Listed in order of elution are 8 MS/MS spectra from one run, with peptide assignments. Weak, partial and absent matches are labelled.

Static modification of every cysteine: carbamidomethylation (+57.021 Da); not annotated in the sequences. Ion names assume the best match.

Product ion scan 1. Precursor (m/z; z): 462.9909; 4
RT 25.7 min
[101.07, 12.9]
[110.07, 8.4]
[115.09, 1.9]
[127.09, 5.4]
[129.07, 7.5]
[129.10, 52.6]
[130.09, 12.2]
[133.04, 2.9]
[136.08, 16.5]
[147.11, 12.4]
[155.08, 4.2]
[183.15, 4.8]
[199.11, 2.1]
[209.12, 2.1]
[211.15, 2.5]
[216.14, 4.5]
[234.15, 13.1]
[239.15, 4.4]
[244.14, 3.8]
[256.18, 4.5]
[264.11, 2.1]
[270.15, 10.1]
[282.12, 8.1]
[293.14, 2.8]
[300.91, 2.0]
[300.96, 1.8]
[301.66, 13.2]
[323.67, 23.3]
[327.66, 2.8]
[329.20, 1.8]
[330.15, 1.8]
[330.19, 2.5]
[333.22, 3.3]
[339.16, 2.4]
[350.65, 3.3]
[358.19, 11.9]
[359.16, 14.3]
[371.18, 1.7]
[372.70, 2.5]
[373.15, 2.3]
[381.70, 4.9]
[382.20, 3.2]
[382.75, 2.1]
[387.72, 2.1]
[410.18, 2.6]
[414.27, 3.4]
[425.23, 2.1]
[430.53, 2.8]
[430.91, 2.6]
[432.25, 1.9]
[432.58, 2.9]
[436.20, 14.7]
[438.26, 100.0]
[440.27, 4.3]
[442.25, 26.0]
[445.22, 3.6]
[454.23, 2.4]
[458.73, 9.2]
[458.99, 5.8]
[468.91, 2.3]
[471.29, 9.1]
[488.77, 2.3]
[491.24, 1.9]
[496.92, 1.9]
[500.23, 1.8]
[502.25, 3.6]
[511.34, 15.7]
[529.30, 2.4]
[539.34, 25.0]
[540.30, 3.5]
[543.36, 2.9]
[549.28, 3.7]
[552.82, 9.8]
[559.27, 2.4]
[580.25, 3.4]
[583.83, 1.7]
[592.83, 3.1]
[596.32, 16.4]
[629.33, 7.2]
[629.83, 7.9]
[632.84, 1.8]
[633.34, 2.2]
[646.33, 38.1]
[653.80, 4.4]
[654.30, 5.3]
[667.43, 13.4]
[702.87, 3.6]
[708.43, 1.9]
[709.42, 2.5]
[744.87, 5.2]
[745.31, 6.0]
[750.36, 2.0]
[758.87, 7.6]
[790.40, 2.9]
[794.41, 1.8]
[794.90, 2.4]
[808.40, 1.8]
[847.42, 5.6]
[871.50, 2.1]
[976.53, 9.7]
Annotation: 129.10 -> y1-H2O; 136.08 -> immonium Y; 436.20 -> b11+++; 234.15 -> y2; 101.07 -> immonium Q; 147.11 -> y1; 130.09 -> y1-NH3; 358.19 -> b3; 552.82 -> y9++; 458.73 -> precursor-NH3++++; 471.29 -> y8++; 758.87 -> b13++; 745.31 -> b7; 458.99 -> precursor-NH3++++ isotope; 654.30 -> b11++ isotope; 216.14 -> y2-H2O; 653.80 -> b11++; 244.14 -> b2; 702.87 -> y12++; 502.25 -> b5; 445.22 -> b4; 414.27 -> y7++; 333.22 -> y3; 543.36 -> y5; 133.04 -> immonium C(cam); 293.14 -> b6++; 330.19 -> a3; 794.90 -> y14-H2O++ isotope; 468.91 -> y12+++; 633.34 -> y10++ isotope; 750.36 -> b13-NH3++; 632.84 -> y10++; 794.41 -> y14-H2O++; 808.40 -> b14++
Proposed peptides:
1. RSNSGT[Dehydrated]CYNQRPIVSK (high, 90%)
Matched intensity: 35%
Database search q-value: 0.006
Taxon: Carnobacterium divergens
Precursor neutral mass: 1847.934 Da
Residues the ladder does not order: R1-S2, Q10-R11, P12-I13

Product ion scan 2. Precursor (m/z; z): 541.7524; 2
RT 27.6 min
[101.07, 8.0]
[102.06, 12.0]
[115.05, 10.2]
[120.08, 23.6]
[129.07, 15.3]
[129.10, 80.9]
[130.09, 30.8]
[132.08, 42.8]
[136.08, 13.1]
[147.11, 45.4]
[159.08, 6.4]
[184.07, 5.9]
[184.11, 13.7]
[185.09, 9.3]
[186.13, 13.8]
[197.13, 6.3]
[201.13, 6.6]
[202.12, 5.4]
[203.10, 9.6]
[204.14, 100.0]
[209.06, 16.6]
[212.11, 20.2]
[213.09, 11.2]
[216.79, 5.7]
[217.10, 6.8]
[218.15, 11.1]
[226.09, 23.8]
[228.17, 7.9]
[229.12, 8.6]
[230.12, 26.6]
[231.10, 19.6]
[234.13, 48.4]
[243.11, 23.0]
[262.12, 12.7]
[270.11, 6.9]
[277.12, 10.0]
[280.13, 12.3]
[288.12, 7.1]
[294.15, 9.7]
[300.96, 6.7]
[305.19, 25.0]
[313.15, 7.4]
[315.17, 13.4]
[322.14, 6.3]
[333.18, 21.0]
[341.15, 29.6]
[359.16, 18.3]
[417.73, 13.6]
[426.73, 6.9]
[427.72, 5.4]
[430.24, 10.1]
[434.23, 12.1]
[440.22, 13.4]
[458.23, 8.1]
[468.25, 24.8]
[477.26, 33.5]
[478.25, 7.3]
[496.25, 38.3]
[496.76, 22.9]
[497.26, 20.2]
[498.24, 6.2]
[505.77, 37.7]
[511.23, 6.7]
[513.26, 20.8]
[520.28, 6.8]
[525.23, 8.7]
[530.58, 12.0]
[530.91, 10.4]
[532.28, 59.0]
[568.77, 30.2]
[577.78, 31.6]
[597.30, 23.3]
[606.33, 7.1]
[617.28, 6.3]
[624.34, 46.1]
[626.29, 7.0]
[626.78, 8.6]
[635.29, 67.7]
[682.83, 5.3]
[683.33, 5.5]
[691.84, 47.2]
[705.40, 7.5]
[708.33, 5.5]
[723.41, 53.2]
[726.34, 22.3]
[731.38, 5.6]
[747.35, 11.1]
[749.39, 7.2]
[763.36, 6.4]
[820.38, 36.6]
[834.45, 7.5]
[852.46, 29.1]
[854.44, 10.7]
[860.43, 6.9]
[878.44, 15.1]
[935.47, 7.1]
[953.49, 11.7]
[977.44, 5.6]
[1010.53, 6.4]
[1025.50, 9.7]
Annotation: 204.14 -> y2; 129.10 -> y1-H2O; 234.13 -> a2; 147.11 -> y1; 820.38 -> y8; 130.09 -> y1-NH3; 120.08 -> immonium F; 333.18 -> y3; 186.13 -> y2-H2O; 315.17 -> y3-H2O; 262.12 -> b2; 102.06 -> immonium E; 763.36 -> y7
Proposed peptides:
1. NFGATEEEGK picked at isotope +1 (very high, 99%)
Matched intensity: 25%
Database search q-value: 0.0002
Precursor neutral mass: 1081.490 Da (M+1 peak)
Residues the ladder does not order: N1-F2, A4-E7

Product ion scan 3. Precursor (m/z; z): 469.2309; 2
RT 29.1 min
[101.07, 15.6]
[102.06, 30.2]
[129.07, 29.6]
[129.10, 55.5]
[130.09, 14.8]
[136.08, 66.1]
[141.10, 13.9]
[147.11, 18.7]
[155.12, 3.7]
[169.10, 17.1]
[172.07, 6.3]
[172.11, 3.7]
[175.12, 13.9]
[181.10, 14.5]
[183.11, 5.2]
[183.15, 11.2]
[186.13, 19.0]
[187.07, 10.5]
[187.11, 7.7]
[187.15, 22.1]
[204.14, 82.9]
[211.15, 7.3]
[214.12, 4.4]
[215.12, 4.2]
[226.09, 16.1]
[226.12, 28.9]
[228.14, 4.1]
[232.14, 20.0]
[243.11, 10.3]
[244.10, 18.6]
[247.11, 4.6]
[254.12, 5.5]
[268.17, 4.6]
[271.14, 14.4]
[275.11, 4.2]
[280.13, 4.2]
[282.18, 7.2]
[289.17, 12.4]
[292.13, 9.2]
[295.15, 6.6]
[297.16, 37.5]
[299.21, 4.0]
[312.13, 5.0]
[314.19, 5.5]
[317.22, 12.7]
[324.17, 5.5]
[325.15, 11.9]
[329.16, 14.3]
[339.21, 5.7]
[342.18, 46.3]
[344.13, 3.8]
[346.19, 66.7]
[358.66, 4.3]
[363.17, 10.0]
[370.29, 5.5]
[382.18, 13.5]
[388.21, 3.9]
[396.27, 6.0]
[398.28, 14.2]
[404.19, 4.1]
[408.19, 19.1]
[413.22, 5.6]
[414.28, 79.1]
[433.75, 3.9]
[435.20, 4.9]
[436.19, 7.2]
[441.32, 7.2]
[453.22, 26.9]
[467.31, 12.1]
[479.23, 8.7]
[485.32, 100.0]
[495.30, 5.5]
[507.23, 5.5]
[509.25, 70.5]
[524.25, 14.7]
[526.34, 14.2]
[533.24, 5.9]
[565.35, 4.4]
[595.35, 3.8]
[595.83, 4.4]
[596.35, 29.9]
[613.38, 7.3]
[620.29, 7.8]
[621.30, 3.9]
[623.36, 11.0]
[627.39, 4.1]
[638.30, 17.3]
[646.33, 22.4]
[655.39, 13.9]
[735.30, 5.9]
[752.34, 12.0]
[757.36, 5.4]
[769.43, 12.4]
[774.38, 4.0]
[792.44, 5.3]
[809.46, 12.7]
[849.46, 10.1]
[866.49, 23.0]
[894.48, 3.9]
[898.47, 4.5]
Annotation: 136.08 -> immonium Y; 102.06 -> immonium E; 646.33 -> y5; 101.07 -> immonium Q; 175.12 -> y1; 289.17 -> y2; 292.13 -> b2; 533.24 -> y4; 757.36 -> y6-NH3; 275.11 -> b2-NH3; 404.19 -> y3; 774.38 -> y6
Proposed peptides:
1. YQLEN[Deamidated]NR (moderate, 80%)
2. YQLENN[Deamidated]R (very low, 10%)
Taxon: Carnobacterium divergens
Precursor neutral mass: 936.447 Da

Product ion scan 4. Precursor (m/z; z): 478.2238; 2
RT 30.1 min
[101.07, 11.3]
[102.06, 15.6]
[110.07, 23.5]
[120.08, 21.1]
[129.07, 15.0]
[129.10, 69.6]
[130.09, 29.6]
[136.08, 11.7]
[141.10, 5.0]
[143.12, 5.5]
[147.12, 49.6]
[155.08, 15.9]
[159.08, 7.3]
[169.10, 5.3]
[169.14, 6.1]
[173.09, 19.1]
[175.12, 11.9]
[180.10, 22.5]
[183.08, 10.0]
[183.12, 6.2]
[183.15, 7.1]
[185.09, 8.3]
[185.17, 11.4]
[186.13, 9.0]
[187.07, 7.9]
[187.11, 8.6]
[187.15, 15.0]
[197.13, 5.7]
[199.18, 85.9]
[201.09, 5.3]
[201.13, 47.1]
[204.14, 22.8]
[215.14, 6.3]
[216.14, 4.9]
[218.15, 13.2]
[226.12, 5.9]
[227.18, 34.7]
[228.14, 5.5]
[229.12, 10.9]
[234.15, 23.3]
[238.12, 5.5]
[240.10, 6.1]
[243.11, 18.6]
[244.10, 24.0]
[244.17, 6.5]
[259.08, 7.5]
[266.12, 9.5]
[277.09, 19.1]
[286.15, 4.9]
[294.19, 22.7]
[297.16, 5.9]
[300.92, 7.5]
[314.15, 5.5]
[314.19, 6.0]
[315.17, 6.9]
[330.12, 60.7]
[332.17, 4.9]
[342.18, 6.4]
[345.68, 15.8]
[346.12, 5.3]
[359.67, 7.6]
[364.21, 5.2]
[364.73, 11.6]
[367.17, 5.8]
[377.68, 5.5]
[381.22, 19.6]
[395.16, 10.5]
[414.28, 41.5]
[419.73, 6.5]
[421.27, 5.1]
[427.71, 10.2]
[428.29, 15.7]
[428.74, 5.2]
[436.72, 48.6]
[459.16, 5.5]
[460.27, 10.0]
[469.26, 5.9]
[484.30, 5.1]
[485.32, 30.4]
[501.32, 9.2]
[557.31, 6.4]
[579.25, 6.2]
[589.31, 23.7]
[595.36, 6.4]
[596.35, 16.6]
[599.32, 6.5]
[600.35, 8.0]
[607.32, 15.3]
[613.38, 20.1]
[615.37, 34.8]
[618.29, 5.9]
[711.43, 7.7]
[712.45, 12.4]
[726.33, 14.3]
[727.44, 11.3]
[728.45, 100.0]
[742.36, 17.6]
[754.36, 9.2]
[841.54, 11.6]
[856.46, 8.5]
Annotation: 129.10 -> y1-H2O; 330.12 -> b3-H2O; 147.12 -> y1; 130.09 -> y1-NH3; 589.31 -> y5-H2O; 294.19 -> y2; 120.08 -> immonium F; 381.22 -> y3; 173.09 -> a2; 345.68 -> y6-CH4SO++; 102.06 -> a1; 607.32 -> y5; 183.08 -> b2-H2O; 754.36 -> y6; 377.68 -> y6++; 314.15 -> int PSF-H2O; 459.16 -> b4-H2O; 201.09 -> b2; 332.17 -> int PSF
Proposed peptides:
1. EAM[Oxidation]EPSFK picked at isotope +1 (very high, 99%)
Matched intensity: 26%
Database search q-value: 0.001
Taxon: Carnobacterium divergens
Precursor neutral mass: 954.433 Da (M+1 peak)
Residues the ladder does not order: E1-A2, E4-P5

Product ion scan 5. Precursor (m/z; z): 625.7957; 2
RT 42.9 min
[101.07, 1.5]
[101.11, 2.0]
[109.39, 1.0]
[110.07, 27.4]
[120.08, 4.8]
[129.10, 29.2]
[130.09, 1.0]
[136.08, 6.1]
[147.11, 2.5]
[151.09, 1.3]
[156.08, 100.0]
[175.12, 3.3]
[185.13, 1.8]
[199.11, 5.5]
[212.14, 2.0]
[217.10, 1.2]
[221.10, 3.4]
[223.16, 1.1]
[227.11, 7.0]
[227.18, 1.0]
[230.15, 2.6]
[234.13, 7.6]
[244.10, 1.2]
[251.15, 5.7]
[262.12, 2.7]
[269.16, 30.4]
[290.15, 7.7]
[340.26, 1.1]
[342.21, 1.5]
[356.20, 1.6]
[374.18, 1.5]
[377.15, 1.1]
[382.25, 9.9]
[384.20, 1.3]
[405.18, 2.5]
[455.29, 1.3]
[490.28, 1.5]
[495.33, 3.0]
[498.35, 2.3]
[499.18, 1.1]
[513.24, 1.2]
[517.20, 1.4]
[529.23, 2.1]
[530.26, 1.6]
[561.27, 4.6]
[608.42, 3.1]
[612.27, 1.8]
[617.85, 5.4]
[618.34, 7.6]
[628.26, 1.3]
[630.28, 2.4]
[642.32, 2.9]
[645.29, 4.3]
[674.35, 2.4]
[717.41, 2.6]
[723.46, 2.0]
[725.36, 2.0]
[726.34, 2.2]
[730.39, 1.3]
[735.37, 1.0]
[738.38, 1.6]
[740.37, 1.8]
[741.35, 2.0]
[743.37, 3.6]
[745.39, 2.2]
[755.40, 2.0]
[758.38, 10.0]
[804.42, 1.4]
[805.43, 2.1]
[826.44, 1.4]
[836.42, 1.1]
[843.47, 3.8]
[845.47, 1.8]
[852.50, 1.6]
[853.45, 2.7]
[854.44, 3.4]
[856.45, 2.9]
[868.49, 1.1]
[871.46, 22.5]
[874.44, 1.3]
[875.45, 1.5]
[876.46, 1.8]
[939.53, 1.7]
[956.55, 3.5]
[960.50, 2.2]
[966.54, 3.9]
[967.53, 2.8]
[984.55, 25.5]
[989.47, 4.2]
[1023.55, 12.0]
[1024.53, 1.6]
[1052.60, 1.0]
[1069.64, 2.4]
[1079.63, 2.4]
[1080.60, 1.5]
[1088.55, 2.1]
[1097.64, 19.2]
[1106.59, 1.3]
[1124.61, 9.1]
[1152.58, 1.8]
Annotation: 290.15 -> y2; 234.13 -> a2; 120.08 -> immonium F; 561.27 -> y5; 989.47 -> y9; 175.12 -> y1; 262.12 -> b2; 405.18 -> y3; 674.35 -> y6; 745.39 -> y7; 874.44 -> y8; 377.15 -> b3
Proposed peptides:
1. NFDEALGVN[Deamidated]DR (high, 90%)
Matched intensity: 9%
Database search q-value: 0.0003
Taxon: Carnobacterium divergens
Precursor neutral mass: 1249.577 Da
Residues the ladder does not order: N1-F2, G7-V8

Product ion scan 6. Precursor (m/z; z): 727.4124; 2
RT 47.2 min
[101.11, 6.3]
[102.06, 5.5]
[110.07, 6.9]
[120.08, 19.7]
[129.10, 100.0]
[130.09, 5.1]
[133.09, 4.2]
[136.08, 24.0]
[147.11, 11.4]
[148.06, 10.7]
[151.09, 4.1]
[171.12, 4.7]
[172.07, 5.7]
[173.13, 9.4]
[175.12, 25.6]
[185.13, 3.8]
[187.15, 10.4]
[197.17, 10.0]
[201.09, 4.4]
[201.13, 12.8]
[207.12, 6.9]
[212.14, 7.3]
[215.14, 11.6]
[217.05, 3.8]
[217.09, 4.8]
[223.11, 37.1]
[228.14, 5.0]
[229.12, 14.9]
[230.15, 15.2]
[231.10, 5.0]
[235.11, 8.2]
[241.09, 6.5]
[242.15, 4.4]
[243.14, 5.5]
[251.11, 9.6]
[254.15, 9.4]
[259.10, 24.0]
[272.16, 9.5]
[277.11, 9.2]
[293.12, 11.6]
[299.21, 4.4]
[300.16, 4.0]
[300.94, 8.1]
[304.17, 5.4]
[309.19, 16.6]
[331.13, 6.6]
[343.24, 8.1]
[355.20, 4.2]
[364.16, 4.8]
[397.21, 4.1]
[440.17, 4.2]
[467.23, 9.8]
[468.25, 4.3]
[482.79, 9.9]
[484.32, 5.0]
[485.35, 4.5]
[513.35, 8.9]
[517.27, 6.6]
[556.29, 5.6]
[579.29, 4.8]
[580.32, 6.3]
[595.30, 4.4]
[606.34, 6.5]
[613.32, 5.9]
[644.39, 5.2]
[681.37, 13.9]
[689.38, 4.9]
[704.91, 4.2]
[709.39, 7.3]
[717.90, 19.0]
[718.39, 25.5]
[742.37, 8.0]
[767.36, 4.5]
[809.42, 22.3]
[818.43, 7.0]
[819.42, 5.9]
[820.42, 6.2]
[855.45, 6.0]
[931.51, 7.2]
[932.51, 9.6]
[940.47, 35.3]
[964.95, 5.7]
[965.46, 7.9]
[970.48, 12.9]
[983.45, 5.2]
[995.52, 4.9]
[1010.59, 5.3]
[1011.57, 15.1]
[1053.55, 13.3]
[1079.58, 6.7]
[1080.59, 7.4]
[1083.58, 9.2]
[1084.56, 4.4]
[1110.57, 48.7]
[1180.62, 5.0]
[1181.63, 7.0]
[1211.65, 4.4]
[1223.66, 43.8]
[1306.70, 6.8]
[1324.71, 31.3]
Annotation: 1110.57 -> y9; 1223.66 -> y10; 940.47 -> y7; 1324.71 -> y11; 175.12 -> y1; 718.39 -> precursor-NH3++; 136.08 -> immonium Y; 809.42 -> y6; 717.90 -> precursor-H2O++; 230.15 -> b2; 681.37 -> y5; 1053.55 -> y8; 467.23 -> y3; 272.16 -> int TLG; 254.15 -> int TLG-H2O; 513.35 -> b5; 343.24 -> b3; 212.14 -> b2-H2O; 1306.70 -> y11-H2O; 101.11 -> a1; 580.32 -> y4; 102.06 -> immonium E; 304.17 -> y2; 644.39 -> b6; 485.35 -> a5
Proposed peptides:
1. KTLGLMQTLYER picked at isotope +1 (very high, 99%)
Matched intensity: 38%
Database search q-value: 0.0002
Precursor neutral mass: 1452.810 Da (M+1 peak)
Residues the ladder does not order: none

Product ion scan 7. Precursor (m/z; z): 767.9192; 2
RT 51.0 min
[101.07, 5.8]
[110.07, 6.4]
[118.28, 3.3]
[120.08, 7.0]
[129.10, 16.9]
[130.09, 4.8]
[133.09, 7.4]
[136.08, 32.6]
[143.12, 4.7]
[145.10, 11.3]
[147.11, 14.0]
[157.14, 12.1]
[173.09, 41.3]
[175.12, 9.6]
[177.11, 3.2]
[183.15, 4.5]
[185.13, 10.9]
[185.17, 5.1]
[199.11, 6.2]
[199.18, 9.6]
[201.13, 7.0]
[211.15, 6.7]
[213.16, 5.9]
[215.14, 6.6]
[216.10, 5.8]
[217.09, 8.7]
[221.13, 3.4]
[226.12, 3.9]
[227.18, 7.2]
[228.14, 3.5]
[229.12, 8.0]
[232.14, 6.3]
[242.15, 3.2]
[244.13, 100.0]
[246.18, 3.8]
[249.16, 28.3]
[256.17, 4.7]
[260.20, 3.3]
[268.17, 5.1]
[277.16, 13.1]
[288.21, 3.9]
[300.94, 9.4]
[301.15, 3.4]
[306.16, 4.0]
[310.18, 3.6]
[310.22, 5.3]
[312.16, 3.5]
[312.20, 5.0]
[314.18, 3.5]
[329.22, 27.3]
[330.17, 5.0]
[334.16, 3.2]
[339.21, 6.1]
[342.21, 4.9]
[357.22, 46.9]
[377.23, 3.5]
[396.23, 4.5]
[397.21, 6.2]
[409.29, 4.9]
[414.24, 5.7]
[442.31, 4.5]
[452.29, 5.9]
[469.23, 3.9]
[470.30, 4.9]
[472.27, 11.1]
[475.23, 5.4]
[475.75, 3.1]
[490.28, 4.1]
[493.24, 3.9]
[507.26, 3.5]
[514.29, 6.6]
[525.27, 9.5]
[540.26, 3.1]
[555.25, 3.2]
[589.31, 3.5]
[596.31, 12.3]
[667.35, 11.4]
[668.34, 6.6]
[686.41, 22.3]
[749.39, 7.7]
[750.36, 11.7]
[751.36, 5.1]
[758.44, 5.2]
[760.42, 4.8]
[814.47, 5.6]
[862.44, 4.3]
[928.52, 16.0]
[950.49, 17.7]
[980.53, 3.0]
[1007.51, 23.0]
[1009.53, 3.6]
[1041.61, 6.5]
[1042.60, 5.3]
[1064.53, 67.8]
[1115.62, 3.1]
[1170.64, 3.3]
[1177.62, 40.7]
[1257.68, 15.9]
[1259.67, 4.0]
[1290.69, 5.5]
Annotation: 244.13 -> b3; 1064.53 -> y10; 357.22 -> b4; 173.09 -> b2; 1177.62 -> y11; 136.08 -> immonium Y; 329.22 -> a4; 1007.51 -> y9; 950.49 -> y8; 129.10 -> y1-H2O; 147.11 -> y1; 596.31 -> y5; 157.14 -> int AI-CO; 667.35 -> y6; 145.10 -> a2; 185.13 -> int AI; 199.18 -> int IL-CO; 525.27 -> y4; 227.18 -> int IL; 397.21 -> y3; 339.21 -> b4-H2O; 452.29 -> b5-H2O; 101.07 -> immonium Q; 216.10 -> int QS; 1290.69 -> y12; 470.30 -> b5; 130.09 -> y1-NH3; 256.17 -> int AAI; 442.31 -> a5; 226.12 -> b3-H2O; 310.18 -> y2; 228.14 -> int LGG; 589.31 -> y11++; 507.26 -> y4-H2O; 475.75 -> y8++
Proposed peptides:
1. TAAILGGPWAAQSYK picked at isotope +1 (very high, 99%)
Matched intensity: 59%
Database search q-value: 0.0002
Precursor neutral mass: 1533.824 Da (M+1 peak)
Residues the ladder does not order: T1-A2, P8-W9

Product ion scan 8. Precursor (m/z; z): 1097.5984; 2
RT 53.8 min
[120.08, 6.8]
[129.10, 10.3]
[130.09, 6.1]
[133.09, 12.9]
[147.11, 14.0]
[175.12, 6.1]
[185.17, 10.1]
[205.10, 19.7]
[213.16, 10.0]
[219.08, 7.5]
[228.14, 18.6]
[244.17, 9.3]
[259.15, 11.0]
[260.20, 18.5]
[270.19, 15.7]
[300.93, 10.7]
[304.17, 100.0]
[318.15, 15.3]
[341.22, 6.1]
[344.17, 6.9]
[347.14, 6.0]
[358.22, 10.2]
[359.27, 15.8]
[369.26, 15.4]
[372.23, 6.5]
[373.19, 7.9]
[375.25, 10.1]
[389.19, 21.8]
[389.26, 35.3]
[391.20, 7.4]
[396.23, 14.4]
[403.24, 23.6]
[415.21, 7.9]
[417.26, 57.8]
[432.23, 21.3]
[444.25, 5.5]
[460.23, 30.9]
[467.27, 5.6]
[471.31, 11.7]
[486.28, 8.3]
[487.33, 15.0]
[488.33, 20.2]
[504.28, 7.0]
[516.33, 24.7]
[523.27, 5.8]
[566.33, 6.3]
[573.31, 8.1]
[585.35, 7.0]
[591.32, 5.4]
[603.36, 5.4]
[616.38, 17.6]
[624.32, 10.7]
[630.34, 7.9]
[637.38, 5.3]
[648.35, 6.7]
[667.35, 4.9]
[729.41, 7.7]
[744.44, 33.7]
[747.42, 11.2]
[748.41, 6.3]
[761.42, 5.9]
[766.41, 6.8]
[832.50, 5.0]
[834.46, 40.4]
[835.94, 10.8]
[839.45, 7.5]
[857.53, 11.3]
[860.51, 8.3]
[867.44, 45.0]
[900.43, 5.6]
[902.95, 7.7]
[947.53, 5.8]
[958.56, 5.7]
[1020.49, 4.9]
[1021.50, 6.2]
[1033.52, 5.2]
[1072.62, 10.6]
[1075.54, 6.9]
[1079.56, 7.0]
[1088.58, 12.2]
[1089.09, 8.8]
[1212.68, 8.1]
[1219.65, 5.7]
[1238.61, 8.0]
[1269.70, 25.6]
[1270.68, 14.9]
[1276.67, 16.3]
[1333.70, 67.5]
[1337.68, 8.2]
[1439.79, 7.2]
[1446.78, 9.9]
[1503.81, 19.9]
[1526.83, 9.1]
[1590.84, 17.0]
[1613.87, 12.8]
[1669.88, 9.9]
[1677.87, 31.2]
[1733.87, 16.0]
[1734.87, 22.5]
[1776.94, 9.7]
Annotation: 304.17 -> b3; 1333.70 -> y12; 417.26 -> b4; 389.26 -> a4; 744.44 -> y6; 1677.87 -> y16; 1269.70 -> y12-CH4SO; 516.33 -> b5; 488.33 -> a5; 1503.81 -> y14; 205.10 -> b2; 228.14 -> int QV; 260.20 -> y2; 616.38 -> y5; 1590.84 -> y15; 1276.67 -> y11; 359.27 -> y3; 270.19 -> int GVI; 369.26 -> int GVIV; 487.33 -> y4; 147.11 -> y1; 1613.87 -> y16-CH4SO; 1088.58 -> precursor-NH3++; 857.53 -> y7; 747.42 -> b8; 1072.62 -> y9; 129.10 -> y1-H2O; 185.17 -> int VI-CO; 213.16 -> int VI; 1446.78 -> y13; 1776.94 -> y17; 1526.83 -> y15-CH4SO; 1212.68 -> y11-CH4SO; 729.41 -> b8-H2O; 585.35 -> b6-H2O; 120.08 -> immonium F; 341.22 -> int QVI; 130.09 -> y1-NH3; 958.56 -> y8; 1219.65 -> y10; 603.36 -> b6; 667.35 -> y12++
Proposed peptides:
1. FGVIVSSGIGGM[Oxidation]NTIQEQVIK picked at isotope +1 (very high, 99%)
Matched intensity: 56%
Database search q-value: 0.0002
Precursor neutral mass: 2193.182 Da (M+1 peak)
Residues the ladder does not order: F1-G2

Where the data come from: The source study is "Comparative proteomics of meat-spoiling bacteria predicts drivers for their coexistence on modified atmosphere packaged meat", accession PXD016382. The digest was prepared with trypsin. Measured on Q Exactive HF-X (HCD).